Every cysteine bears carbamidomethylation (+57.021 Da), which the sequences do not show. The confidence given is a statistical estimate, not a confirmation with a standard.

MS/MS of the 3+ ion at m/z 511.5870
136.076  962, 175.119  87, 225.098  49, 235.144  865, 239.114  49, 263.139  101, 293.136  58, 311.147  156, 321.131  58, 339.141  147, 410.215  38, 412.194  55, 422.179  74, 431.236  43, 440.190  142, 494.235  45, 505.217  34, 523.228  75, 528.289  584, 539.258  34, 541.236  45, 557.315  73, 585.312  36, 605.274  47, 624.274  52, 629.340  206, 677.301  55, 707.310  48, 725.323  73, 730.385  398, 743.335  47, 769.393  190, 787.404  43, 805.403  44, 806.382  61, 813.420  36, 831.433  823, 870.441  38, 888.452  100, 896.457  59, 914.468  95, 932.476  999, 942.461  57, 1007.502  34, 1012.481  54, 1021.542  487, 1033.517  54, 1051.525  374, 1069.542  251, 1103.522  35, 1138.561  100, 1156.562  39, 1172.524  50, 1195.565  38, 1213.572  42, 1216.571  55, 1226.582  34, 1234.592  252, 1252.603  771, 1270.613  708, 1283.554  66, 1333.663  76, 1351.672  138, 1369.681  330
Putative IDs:
- YVGGSHTTTTPQQR | near certain, 99%
Error: +0.8 ppm | Share of listed intensity explained: 73% | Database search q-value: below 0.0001 | Protein match: DUF4795 domain-containing protein (g.27943, A0A1B6ENX7) | Residues: 174-187 | Precursor neutral mass: 1531.739 Da
Interpreted peaks:
m/z 136.076: imm. Y
m/z 175.119: y1
m/z 225.098: int SH
m/z 235.144: a2
m/z 239.114: int HT
m/z 263.139: b2
m/z 339.141: int GGSH
m/z 431.236: y3
m/z 494.235: b10-H2O^2+
m/z 528.289: y4
m/z 629.340: y5
m/z 730.385: y6
m/z 813.420: y7-H2O
m/z 831.433: y7
m/z 914.468: y8-H2O
m/z 932.476: y8
m/z 1051.525: y9-H2O
m/z 1069.542: y9
m/z 1138.561: y10-H2O
m/z 1156.562: y10
m/z 1252.603: y12-H2O
m/z 1270.613: y12
m/z 1351.672: y13-H2O
m/z 1369.681: y13

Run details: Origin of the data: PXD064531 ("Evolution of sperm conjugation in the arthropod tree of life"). Sample details: organism: Cuerna striata; material: spermatostyles (pooled from several males); extract: SDS-PAGE gel slice, in-gel tryptic digest; fraction: gel slice 3. Digest: trypsin. Analysis was carried out on Orbitrap Fusion Lumos.